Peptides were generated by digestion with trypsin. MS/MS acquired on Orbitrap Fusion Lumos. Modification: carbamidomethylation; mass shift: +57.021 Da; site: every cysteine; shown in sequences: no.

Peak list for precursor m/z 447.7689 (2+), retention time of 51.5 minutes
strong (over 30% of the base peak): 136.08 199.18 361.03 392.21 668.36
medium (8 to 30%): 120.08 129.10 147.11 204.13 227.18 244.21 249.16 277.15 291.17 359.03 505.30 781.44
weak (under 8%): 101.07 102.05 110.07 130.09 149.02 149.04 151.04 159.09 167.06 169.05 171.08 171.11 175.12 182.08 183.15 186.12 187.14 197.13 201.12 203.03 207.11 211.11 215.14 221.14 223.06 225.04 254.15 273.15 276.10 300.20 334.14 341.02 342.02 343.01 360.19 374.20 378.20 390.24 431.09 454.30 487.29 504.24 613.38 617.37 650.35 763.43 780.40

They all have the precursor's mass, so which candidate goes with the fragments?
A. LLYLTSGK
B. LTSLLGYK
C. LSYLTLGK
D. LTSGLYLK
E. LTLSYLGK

Answer: A, LLYLTSGK. b and y ions with a match: 9 for A, 3 for B, 4 for C, 3 for D and 4 for E.

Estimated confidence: 0.99
Annotated peaks: 147.11 y1+; 204.13 y2+; 291.17 y3+; 392.21 y4+; 505.30 y5+; 668.36 y6+; 781.44 y7+; 227.18 b2+; 390.24 b3+; 129.10 y1-H2O+; 130.09 y1-NH3+; 186.12 y2-H2O+; 273.15 y3-H2O+; 374.20 y4-H2O+; 487.29 y5-H2O+; 650.35 y6-H2O+; 763.43 y7-H2O+; 199.18 a2+; 187.14 int(LT-CO); 197.13 int(LT-H2O); 215.14 int(LT); 249.16 int(LY-CO); 277.15 int(LY); 360.19 int(YLT-H2O); 378.20 int(YLT); 136.08 Imm-Y